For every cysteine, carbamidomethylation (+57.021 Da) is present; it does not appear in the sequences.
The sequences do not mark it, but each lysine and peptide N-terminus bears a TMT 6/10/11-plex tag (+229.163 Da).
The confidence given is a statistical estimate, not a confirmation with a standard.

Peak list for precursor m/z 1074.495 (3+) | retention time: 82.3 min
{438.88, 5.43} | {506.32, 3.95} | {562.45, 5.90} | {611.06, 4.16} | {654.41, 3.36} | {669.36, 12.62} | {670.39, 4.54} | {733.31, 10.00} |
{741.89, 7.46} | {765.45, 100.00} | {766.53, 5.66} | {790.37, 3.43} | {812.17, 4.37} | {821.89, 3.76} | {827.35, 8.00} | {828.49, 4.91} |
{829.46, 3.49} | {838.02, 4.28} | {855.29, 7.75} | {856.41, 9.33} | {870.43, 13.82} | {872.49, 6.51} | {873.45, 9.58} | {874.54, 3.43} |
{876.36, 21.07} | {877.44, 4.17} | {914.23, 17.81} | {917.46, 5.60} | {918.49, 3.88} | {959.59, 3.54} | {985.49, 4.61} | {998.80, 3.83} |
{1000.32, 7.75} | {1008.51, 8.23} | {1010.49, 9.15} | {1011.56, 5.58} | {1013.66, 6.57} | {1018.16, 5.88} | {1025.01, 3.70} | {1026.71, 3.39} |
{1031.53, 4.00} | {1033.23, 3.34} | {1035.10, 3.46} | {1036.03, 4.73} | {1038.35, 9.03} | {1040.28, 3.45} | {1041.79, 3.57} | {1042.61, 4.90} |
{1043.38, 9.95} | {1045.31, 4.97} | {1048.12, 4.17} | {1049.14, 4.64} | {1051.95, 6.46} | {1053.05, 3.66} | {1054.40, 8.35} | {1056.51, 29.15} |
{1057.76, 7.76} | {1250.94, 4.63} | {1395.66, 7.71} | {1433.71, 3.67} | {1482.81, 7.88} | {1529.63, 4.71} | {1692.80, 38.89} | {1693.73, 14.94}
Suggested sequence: YSLADQTSGDQSPLPPCTPTPPCAEM(ox)R
Estimated confidence: high, 90%
Next best: none found
Elemental formula: C132[13C]4H214N35[15N]O48S3
Explained intensity: 51%
Backbone bonds with an ion: 6 of 26
Protein's organism: Homo sapiens
Precursor neutral mass: 3220.463 Da
Residues whose order the peaks leave open: Y1-T7, S8-Q11, P15-T20, P21-R27
Peaks accounted for: y13(2+) at 765.45; b14 at 1692.80; y9-H2O at 1056.51; y7 at 876.36; y16(2+) at 914.23; b14 iso1 at 1693.73; y15(2+) at 870.43; b7 at 1008.51; b12 at 1482.81; b11 at 1395.66; y7(2+) at 438.88; y13 at 1529.63; b14-H2O(2+) at 838.02; y7 iso1 at 877.44; y14(2+) at 821.89; b13(2+) at 790.37

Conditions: organism=Homo sapiens. Sample conditions: fraction: 17. Proteins were subjected to digestion with trypsin. Note that the data were acquired on Orbitrap Fusion Lumos with CID fragmentation. Expect fragment mass errors of up to 0.5 m/z.